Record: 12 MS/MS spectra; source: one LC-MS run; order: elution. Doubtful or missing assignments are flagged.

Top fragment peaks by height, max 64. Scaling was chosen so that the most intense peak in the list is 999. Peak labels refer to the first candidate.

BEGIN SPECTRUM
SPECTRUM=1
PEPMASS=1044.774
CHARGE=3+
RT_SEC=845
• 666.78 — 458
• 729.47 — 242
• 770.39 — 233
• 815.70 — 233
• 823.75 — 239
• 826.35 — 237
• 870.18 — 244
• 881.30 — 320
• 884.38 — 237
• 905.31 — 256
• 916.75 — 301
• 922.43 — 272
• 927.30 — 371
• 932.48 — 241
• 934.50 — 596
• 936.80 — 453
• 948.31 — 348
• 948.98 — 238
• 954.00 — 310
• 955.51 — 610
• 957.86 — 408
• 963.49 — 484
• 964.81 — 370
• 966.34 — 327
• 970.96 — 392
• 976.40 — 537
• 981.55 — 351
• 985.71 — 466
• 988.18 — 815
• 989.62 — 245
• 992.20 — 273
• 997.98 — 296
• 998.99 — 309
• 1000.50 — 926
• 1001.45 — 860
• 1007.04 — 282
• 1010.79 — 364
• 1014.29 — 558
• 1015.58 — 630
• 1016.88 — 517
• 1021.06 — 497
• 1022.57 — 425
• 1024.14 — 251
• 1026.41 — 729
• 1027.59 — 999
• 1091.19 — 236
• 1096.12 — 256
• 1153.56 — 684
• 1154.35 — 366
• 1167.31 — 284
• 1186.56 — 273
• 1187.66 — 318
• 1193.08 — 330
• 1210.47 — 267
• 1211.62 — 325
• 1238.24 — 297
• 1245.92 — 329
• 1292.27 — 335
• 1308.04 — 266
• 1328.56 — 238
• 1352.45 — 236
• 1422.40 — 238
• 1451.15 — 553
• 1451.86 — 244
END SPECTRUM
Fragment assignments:
b13-H2O++	770.39
y15++	823.75
b7	826.35
y17++ or b16++	936.80
b8	963.49
y21++	1210.47
y22++	1245.92
y25++	1422.40
b25++	1451.15
First choice: C[Carbamidomethyl]EHSQALHC[Carbamidomethyl]HPEAC[Carbamidomethyl]GPDATC[Carbamidomethyl]VN[Deamidated]RPDGR
Conf.: very low
Not ruled out: C[Carbamidomethyl]EHSQALHC[Carbamidomethyl]HPEAC[Carbamidomethyl]GPDATC[Carbamidomethyl]VNRPDGR via the M+1 peak - very low
Either deamidation, or the instrument picked a heavier isotope.

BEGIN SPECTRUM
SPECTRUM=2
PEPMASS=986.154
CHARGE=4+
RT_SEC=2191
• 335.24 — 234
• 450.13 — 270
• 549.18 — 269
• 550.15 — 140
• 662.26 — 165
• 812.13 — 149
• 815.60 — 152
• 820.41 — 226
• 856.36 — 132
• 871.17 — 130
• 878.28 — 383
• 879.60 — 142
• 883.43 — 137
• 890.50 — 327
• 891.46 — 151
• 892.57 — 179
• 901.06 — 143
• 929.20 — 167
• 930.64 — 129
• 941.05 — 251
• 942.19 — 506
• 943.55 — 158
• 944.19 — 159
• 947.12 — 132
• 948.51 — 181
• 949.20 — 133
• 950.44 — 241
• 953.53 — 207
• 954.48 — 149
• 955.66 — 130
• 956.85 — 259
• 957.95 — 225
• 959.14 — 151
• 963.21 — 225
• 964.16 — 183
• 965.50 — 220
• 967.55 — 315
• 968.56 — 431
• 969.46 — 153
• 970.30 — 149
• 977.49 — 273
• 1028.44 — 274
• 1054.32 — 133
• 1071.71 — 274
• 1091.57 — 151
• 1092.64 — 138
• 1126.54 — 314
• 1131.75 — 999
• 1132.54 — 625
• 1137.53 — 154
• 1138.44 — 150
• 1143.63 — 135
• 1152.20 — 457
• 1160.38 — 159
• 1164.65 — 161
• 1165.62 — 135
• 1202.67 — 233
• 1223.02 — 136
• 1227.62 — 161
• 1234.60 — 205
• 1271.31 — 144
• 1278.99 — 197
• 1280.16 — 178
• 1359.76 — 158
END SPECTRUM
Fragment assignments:
y2	335.24
y3	450.13
y4	549.18
y5	662.26
y14++	820.41
b16++	871.17
y7	890.50
y7 M+1	891.46
y16++	944.19
y8	977.49
b20++	1071.71
y9	1137.53
b11	1227.62
b23-H2O++	1234.60
b24++	1278.99
First choice: EYVC[Carbamidomethyl]PGPHSEAPAC[Carbamidomethyl]NANSLSC[Carbamidomethyl]PSAC[Carbamidomethyl]SC[Carbamidomethyl]SNNIVDC[Carbamidomethyl]R via the M+1 peak
Conf.: fairly high
Taxon: Mus musculus
Residues the ladder does not order: E1-A11, P12-A16, N17-L19, P22-A24, C25-S26, C34-R35

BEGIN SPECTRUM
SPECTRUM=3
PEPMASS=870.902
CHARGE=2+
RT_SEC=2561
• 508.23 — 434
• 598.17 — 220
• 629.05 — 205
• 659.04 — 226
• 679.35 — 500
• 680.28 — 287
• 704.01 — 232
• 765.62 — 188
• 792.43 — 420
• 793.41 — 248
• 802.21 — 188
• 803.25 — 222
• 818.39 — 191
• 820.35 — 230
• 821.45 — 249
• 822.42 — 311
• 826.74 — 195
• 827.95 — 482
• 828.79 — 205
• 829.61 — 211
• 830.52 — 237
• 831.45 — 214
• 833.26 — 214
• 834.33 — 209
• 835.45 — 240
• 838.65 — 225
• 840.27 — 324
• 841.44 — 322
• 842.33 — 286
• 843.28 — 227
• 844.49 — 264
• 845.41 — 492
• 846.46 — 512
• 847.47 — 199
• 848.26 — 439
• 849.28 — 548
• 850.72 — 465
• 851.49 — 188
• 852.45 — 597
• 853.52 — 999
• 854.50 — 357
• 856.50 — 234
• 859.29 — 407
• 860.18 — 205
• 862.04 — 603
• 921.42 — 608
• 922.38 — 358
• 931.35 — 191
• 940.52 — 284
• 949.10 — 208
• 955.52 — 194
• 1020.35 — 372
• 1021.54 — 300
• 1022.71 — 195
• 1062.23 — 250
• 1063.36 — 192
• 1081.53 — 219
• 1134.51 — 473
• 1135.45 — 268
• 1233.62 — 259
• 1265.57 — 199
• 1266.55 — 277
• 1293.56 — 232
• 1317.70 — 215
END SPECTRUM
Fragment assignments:
y4	508.23
y6	679.35
y6 M+1	680.28
y7	792.43
y7 M+1	793.41
b8-H2O	802.21
b8-NH3	803.25
b8	820.35
precursor-H2O++	862.04
y8	921.42
y8 M+1	922.38
b9-H2O	931.35
y9	1020.35
y9 M+1	1021.54
y10	1134.51
y10 M+1	1135.45
b12	1233.62
y11	1265.57
First choice: MTN[Deamidated]GAMNVEIGNPTYK
Conf.: fairly high
Taxon: Mus musculus
Residues the ladder does not order: M1-A5, G11-N12, P13-K16

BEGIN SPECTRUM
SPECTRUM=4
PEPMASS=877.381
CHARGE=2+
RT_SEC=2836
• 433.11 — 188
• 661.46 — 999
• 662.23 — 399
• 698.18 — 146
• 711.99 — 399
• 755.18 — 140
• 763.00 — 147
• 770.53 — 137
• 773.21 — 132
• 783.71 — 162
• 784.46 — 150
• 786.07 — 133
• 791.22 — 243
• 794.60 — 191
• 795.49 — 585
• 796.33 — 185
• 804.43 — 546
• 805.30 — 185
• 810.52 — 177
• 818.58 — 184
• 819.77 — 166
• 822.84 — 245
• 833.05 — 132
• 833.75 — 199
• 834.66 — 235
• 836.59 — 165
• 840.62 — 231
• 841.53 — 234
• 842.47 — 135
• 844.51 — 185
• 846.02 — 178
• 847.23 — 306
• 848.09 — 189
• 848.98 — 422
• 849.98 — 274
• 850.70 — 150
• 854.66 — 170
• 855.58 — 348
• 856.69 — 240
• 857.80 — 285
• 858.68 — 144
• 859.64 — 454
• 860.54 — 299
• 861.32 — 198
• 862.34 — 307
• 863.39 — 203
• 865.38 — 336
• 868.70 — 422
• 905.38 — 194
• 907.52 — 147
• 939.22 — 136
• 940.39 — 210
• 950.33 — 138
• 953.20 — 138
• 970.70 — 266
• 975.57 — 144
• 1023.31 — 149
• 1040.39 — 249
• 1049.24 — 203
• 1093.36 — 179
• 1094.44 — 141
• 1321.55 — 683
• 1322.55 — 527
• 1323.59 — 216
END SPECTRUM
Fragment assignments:
b4	433.11
y12++ or b6	661.46
y13++	711.99
y7	804.43
y7 M+1	805.30
precursor-H2O++	868.70
y8	905.38
b9	950.33
y10	1093.36
y10 M+1	1094.44
y12	1321.55
y12 M+1	1322.55
First choice: DCLTPMGMTSENVAER
Conf.: low

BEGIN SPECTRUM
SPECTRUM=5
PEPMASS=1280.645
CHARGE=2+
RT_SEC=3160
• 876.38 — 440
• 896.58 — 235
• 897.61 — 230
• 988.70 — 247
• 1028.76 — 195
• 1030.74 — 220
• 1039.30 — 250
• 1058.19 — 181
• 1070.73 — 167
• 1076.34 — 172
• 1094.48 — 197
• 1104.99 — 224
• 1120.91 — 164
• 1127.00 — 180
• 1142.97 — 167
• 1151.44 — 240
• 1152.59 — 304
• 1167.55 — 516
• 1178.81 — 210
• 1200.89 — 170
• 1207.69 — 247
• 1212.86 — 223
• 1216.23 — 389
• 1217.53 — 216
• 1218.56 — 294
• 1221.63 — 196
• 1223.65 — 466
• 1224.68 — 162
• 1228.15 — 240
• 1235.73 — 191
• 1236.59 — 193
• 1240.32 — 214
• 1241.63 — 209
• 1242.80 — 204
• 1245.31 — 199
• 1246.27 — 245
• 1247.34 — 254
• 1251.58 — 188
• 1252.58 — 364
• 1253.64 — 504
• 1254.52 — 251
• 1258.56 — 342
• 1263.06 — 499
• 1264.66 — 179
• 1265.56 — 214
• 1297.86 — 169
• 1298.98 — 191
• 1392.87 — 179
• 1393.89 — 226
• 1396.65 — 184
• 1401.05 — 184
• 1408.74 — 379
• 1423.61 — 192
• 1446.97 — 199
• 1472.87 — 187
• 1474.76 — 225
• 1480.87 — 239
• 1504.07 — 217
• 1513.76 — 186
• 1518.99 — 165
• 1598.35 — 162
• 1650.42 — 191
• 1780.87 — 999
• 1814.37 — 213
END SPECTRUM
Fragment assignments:
b8	876.38
y9	988.70
b9	1039.30
y10	1151.44
b10	1167.55
y12	1392.87
b12	1408.74
First choice: SRAEAETMYQIKYEELQTLAGK via the M+1 peak
Conf.: low

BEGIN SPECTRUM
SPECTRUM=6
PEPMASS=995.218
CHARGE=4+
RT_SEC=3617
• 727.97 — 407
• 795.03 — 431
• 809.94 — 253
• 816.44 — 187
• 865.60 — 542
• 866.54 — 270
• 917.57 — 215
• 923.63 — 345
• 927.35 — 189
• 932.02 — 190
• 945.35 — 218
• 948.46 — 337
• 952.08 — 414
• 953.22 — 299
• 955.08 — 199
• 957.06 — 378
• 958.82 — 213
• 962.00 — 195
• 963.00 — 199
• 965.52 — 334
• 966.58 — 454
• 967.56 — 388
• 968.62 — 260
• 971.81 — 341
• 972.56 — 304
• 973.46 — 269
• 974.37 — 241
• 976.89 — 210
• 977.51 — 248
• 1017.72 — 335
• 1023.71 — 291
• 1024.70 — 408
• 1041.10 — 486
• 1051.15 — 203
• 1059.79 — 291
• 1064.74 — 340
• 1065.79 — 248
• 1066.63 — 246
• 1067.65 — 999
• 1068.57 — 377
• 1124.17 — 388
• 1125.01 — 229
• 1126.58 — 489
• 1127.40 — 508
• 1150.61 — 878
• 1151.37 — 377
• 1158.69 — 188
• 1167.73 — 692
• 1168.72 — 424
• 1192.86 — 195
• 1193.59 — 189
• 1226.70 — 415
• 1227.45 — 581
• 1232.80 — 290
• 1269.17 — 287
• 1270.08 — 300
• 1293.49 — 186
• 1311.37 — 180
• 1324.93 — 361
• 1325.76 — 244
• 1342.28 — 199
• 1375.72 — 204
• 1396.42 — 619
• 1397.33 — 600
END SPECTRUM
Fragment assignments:
b18++ or y13++	865.60
b10	927.35
b20++	965.52
y27+++	1041.10
y28+++	1064.74
y18++ or b23++	1124.17
y19++	1167.73
y33+++	1226.70
b13	1227.45
y22++	1324.93
First choice: VAQTQAGEAAGGWTGQESLSDSDPEMWELLQREKDR via the M+2 peak
Conf.: fairly high
Taxon: Mus musculus
Residues the ladder does not order: V1-Q3, T4-E8, G11-W13, G15-E17, S18-S20, D21-R36

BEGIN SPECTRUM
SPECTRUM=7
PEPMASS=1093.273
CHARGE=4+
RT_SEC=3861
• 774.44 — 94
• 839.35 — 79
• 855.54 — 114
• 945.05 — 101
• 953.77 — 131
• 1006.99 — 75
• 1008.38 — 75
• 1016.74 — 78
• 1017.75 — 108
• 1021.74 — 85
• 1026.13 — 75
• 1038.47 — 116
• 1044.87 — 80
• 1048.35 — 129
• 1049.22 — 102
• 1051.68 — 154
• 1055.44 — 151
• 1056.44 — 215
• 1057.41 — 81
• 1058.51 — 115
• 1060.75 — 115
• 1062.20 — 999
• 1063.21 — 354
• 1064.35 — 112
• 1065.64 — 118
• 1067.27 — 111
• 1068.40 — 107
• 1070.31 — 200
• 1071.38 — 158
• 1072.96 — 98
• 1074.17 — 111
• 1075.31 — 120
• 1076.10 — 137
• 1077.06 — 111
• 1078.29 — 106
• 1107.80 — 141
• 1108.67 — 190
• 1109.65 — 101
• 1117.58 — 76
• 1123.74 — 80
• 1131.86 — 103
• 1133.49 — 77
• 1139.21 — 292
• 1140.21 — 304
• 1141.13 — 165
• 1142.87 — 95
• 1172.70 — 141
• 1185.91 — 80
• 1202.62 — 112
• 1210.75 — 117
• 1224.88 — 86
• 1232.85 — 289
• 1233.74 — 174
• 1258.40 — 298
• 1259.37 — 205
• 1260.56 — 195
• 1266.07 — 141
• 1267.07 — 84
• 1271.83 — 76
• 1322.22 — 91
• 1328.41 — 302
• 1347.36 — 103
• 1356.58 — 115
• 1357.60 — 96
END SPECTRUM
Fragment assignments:
y7	855.54
b18++	1026.13
y9	1056.44
y9 M+1	1057.41
b20++	1133.49
b36+++	1328.41
First choice: DLHYQNPHSNAVGN[Deamidated]PEYLNTAQPTC[Carbamidomethyl]LSSGFNSPALWIQK
Conf.: very low
Not ruled out: DLHYQNPHSN[Deamidated]AVGNPEYLNTAQPTC[Carbamidomethyl]LSSGFNSPALWIQK - very low; DLHYQN[Deamidated]PHSNAVGNPEYLNTAQPTC[Carbamidomethyl]LSSGFNSPALWIQK - very low; DLHYQNPHSNAVGNPEYLNTAQPTC[Carbamidomethyl]LSSGFNSPALWIQK via the M+1 peak - very low

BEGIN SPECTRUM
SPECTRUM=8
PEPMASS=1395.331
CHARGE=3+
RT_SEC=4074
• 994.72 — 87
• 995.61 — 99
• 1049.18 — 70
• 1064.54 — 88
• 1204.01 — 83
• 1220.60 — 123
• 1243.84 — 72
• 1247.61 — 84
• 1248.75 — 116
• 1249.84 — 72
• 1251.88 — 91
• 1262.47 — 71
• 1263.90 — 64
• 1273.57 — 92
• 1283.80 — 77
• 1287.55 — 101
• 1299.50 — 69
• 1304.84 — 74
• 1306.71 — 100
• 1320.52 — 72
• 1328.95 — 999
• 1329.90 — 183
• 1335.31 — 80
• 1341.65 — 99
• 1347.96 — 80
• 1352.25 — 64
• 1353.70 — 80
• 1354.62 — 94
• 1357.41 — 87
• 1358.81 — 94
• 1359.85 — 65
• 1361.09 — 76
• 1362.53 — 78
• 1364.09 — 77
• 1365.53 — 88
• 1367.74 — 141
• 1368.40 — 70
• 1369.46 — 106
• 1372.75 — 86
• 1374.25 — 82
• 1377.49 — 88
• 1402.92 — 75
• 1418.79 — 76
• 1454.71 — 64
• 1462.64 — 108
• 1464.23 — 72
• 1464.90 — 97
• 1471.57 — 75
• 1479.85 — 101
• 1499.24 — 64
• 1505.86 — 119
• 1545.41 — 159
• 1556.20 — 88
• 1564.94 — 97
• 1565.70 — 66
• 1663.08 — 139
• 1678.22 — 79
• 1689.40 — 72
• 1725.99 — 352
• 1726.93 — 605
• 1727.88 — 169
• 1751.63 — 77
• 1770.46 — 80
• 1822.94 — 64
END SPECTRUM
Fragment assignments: none
First choice: not identified

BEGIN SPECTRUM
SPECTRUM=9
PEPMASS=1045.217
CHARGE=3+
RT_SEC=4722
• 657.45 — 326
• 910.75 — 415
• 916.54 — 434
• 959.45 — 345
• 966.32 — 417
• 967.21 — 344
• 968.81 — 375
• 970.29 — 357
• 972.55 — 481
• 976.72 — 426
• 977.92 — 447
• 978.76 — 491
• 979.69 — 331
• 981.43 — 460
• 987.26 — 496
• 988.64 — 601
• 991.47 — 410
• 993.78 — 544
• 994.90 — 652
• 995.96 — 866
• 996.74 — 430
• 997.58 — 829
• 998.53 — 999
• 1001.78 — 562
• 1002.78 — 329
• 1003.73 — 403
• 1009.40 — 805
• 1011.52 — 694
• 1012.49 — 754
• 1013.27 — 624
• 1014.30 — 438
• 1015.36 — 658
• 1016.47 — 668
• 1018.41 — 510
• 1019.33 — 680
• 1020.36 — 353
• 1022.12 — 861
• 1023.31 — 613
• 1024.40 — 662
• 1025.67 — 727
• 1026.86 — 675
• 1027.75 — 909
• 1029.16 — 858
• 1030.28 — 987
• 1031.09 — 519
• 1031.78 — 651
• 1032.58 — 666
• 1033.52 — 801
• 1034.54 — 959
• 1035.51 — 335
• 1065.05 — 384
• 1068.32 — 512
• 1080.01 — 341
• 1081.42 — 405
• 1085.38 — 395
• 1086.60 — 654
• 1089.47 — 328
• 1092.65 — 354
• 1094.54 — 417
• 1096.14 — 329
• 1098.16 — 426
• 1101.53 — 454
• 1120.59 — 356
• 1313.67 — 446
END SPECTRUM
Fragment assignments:
y9	916.54
b17++	959.45
y13	1313.67
First choice: LLIPERDPLEEIAEN[Deamidated]SPQTAANSAAELLK
Conf.: very low

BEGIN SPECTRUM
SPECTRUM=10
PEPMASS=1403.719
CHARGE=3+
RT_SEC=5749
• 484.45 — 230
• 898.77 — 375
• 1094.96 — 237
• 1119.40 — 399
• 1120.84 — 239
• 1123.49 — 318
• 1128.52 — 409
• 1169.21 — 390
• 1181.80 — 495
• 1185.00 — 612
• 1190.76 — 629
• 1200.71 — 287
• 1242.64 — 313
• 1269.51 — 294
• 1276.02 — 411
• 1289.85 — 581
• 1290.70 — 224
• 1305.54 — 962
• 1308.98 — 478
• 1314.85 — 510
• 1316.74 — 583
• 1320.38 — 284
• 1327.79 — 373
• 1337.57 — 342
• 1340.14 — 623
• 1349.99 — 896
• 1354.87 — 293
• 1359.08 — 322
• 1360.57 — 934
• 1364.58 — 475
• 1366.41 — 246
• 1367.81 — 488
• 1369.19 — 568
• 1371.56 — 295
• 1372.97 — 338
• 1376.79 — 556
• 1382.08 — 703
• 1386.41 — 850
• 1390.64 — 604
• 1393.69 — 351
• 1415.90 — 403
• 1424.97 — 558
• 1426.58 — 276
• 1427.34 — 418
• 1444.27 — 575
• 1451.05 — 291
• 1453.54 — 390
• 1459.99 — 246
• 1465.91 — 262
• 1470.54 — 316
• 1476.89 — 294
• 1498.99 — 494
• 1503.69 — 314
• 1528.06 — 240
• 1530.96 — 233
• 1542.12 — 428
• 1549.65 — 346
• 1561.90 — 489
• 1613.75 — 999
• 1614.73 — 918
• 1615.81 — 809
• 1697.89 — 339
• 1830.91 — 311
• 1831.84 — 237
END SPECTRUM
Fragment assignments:
y4	484.45
y23++	1190.76
b25++	1426.58
b13-H2O	1465.91
y29++	1542.12
y16	1613.75
First choice: IPTFPQLLTDGHYMTLPLSLDQLPC[Carbamidomethyl]EDLTGGSGGVPVLR via the M+1 peak
Conf.: very low

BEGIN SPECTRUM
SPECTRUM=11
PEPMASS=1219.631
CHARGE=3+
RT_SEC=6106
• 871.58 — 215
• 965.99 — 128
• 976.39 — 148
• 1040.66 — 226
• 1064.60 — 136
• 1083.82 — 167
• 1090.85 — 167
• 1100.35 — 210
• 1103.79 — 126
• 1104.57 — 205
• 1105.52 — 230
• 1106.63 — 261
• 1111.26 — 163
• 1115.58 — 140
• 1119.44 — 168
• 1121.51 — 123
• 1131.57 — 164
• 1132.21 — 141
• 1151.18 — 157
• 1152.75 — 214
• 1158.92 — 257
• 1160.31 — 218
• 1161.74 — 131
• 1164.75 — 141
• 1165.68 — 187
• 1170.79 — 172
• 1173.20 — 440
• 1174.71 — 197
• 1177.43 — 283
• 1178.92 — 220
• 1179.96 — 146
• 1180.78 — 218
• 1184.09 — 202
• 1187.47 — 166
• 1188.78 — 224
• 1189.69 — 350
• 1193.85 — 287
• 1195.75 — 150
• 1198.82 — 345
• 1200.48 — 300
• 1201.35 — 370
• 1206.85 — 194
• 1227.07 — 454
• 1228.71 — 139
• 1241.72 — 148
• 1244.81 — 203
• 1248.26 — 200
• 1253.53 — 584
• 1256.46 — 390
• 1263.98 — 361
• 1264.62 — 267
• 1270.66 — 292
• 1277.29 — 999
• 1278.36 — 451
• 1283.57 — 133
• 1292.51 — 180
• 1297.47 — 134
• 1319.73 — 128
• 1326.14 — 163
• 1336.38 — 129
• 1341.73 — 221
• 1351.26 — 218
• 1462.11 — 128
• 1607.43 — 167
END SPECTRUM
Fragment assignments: none
First choice: unidentified

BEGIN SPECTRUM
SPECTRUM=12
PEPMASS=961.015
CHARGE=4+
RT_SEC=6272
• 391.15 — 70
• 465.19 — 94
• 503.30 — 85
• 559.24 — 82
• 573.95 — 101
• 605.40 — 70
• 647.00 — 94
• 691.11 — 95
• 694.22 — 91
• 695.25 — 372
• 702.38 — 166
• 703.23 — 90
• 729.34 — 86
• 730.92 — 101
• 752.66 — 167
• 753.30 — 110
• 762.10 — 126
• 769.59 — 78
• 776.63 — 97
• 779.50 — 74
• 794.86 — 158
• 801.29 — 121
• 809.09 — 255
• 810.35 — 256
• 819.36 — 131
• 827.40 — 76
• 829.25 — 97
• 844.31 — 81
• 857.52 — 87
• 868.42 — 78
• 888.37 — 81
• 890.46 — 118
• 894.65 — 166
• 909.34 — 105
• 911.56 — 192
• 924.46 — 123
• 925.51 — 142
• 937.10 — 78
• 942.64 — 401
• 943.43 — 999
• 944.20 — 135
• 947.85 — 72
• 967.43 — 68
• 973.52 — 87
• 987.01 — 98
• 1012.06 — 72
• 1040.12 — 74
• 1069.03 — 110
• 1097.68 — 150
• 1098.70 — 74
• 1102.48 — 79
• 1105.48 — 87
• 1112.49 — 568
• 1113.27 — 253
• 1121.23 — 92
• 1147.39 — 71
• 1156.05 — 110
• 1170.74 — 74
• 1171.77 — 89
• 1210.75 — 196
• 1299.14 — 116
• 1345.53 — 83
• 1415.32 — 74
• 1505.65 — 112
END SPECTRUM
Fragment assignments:
y3	391.15
a6	605.40
b8	890.46
b17++	911.56
y15++ or y7-H2O	924.46
y7-NH3	925.51
y7	942.64
b21++	1097.68
y19++	1112.49
b23++	1210.75
First choice: GMMPTDEQFAALIVLGFATLSILFAFILQYFLMK via the M+1 peak
Conf.: low

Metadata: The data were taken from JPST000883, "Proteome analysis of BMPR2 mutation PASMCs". Organism(s): Mus musculus. The study examines how deleting PERK changes the proteome of pulmonary artery smooth muscle cells carrying a BMPR2 mutation under hypoxia. Cells with conditional PERK knockout are compared with PERK-intact cells, all under hypoxia. Sample details: material: pulmonary artery smooth muscle cells; treatment: hypoxia. Enzyme used for proteolysis: trypsin. Tandem mass spectra were obtained on Orbitrap Fusion ETD. Low-resolution MS/MS; allow 0.5 m/z on fragment masses.